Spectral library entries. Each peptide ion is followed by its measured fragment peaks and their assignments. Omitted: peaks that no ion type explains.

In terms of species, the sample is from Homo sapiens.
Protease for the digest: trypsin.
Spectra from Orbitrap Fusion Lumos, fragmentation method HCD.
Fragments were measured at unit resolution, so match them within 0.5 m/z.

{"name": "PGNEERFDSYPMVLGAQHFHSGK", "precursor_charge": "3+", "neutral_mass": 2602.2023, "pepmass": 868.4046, "ions": [[136.0, 53, "immonium Y"], [291.3, 33, "y3+"], [428.2, 46, "y4+"], [473.3, 27, "b8++"], [484.9, 24, "y9++"], [516.8, 30, "b9++"], [541.2, 45, "y10++"], [575.3, 56, "y5+"], [589.4, 27, "b10-H2O++"], [646.7, 56, "b11++"], [704.9, 21, "y13++"], [712.4, 74, "b12++ or y6+"], [945.3, 33, "b8+"], [968.4, 79, "y9+"], [969.3, 56, "y9+ isotope"], [1032.4, 32, "b9+"], [1033.4, 23, "b9+ isotope"], [1081.5, 56, "y10+"], [1082.5, 38, "y10+ isotope"], [1180.5, 28, "y11+"], [1195.4, 100, "b10+"], [1196.4, 81, "b10+ isotope"], [1423.5, 36, "b12+"], [1424.5, 27, "b12+ isotope"]]}
Confidence: 0.99